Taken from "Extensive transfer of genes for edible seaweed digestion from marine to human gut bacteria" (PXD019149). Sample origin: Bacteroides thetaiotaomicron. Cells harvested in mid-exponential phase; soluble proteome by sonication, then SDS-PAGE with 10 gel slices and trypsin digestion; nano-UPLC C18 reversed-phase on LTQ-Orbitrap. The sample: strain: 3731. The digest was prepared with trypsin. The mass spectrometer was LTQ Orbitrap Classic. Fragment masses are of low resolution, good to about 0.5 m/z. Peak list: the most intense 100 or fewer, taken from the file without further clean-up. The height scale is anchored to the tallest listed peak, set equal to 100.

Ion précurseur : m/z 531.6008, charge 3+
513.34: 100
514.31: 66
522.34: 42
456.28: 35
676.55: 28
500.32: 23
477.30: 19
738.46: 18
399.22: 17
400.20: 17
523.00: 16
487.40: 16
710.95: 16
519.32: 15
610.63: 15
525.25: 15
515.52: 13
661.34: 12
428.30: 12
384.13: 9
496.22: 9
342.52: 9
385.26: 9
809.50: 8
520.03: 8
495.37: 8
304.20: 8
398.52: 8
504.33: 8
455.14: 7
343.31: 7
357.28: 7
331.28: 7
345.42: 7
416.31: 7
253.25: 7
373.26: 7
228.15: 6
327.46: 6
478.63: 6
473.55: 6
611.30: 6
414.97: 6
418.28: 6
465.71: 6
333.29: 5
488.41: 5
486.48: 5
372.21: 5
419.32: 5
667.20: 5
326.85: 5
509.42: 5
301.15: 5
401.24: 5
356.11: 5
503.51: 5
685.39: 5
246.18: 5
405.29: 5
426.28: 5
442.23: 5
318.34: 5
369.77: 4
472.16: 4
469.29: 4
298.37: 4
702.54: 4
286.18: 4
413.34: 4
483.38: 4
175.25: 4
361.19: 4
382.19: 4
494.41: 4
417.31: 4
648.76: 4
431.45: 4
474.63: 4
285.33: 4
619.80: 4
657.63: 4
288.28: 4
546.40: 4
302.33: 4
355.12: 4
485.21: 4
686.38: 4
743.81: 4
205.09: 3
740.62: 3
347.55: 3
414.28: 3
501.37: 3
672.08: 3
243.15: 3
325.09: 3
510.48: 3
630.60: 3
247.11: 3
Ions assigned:
y5 495.37
y7 +QD 738.46
y8 +A 809.50
y14++ 661.34
y15++ +V 710.95
b4 373.26
b8 685.39
b10++ +VA 428.30
y5-H2O 477.30
a6 513.34
Best match: ATVTPASGVAQDFSGGK - confident, 99%
Chemical formula: C68H109N19O25
Calculated monoisotopic mass: 1591.7842 Da
Mass error: -2.3 ppm
Explained intensity: 22%
Backbone bonds with an ion: 7 of 16
Precursor neutral mass: 1591.781 Da
Residues whose order the peaks leave open: A1-T2, P5-G8, Q11-D12, F13-K17